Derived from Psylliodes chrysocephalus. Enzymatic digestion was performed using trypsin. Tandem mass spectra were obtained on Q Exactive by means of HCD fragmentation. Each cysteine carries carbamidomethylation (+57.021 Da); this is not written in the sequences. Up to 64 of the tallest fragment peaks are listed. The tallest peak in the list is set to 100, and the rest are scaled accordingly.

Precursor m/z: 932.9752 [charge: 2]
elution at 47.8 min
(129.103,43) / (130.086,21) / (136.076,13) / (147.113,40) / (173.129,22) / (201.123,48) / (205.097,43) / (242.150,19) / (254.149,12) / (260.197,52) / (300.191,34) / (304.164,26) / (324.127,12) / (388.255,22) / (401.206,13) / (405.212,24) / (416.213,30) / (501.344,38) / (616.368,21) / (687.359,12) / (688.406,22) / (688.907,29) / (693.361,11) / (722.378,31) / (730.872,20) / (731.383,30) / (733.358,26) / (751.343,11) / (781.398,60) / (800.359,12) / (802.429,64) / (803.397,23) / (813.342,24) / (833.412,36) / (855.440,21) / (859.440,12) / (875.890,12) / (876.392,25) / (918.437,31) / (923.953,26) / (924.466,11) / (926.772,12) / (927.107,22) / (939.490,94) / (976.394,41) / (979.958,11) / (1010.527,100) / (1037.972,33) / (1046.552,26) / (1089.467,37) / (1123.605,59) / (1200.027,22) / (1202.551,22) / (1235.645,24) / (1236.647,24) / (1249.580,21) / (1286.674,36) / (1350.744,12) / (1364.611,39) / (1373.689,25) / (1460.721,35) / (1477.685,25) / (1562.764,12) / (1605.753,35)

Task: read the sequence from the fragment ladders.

Since the precursor at m/z 932.9752 has charge 2+, its neutral mass is 1863.936 Da.

y series | from C-terminus | start H2O + H+ (19.018):
y1 147.113: +128.095 = K
y2 260.197: +113.084 = L/I
y3 388.255: +128.058 = Q
y4 501.344: +113.089 = L/I
y5 616.368: +115.024 = D
y6 731.383: +115.015 = D
y7 802.429: +71.046 = A
y8 939.490: +137.061 = H
y9 1010.527: +71.037 = A
y10 1123.605: +113.078 = L/I
y11 1286.674: +163.069 = Y
y12 1373.689: +87.015 = S
y13 1460.721: +87.032 = S
Last y ion to whole peptide (MH+): 404.22 = a gap, not read here

b series from the N-terminal end, starting value H+ (1.007):
b2 205.097: +204.090 = a gap consistent with F + G
b3 304.164: +99.067 = V
b4 405.212: +101.048 = T
b ion 1249.580: +844.368 = a gap, not read here
b ion 1364.611: +115.031 = D
b ion 1477.685: +113.074 = L/I
b ion 1605.753: +128.068 = Q
What is left from the last b ion to MH+ less water: 241.18 = a gap consistent with K + L/I

So far the sequence reads [gap 204.090]VTSSYLAHADDLQLK, with masses in place of the unread parts. L stands for leucine or isoleucine, which have the same mass.

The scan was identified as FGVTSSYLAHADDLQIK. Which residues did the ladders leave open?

204.090 = FG (calculated 204.090)
The peptide's calculated mass is 1863.937 Da.

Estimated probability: 0.99
Labelled peaks: {"1010.527": "y9", "939.490": "y8", "802.429": "y7", "781.398": "y14++", "1123.605": "y10", "260.197": "y2", "201.123": "int VT", "129.103": "y1-H2O", "205.097": "b2", "147.113": "y1", "1364.611": "b13", "501.344": "y4", "1286.674": "y11", "1460.721": "y13", "1605.753": "b15", "731.383": "y6", "304.164": "b3", "1373.689": "y12", "1477.685": "b14", "405.212": "b4", "388.255": "y3", "173.129": "int VT-CO", "616.368": "y5", "130.086": "y1-NH3", "1249.580": "b12", "730.872": "y13++", "242.150": "int LQ", "136.076": "imm. Y", "324.127": "int HAD", "687.359": "y12++", "859.440": "y16++", "924.466": "prec-NH3++"}